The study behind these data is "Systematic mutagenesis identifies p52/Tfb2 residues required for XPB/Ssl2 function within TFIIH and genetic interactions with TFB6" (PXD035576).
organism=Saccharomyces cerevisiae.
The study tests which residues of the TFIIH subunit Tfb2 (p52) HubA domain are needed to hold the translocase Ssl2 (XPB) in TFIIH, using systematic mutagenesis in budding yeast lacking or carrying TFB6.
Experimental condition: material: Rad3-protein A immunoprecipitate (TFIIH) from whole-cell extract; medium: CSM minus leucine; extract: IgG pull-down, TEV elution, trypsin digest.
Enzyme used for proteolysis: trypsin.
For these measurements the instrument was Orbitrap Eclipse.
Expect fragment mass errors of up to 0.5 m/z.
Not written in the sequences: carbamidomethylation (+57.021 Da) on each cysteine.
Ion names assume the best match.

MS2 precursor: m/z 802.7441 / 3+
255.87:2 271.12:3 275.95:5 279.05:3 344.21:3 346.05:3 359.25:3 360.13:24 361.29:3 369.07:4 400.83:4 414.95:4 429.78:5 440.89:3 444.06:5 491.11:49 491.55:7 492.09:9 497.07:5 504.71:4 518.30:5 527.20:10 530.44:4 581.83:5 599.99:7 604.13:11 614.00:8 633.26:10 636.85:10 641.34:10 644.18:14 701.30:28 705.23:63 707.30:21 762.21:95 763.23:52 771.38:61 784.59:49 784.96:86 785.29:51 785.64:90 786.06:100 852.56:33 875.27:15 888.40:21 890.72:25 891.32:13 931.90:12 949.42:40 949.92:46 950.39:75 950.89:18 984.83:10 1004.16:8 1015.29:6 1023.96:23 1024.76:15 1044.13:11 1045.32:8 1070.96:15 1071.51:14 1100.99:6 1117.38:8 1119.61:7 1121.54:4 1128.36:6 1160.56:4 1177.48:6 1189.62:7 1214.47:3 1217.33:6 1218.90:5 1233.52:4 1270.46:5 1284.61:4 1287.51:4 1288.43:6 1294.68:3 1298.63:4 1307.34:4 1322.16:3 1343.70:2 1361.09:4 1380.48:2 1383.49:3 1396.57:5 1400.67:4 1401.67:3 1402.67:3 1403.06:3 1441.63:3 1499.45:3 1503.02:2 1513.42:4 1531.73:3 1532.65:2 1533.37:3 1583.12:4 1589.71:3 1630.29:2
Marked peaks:
- 360.13: y3
- 491.11: y4
- 604.13: y5
- 705.23: y6
- 762.21: y7
- 875.27: y8
- 1119.61: y10
- 527.20: b4
- 888.40: b7
- 1287.51: b12
- 644.18: b12^2
- 1400.67: b13
- 701.30: b13^2
- 1531.73: b14
- 1023.96: b19^2
- 346.05: b3-18
- 949.42: b18-18^2
- 1117.38: a10
- 931.90: y18-17^2 or y18-18^2
- 1070.96: y20-17^2 or y20-18^2
- 361.29: y3 13C
- 763.23: y7 13C
- 1401.67: b13 13C
- 1532.65: b14 13C
Candidate: FTDYFTIGTVAALMLGTIMNAR (0.99)
Modifications: none | Molecular formula: C109H172N26O31S2 | Error: -0.8 ppm | Bonds covered: 10 of 21 | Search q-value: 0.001 | Protein match: Phosphatidylethanolamine N-methyltransferase (CHO2, P05374) | Location: 363-384 | Observed mass: 2405.210 Da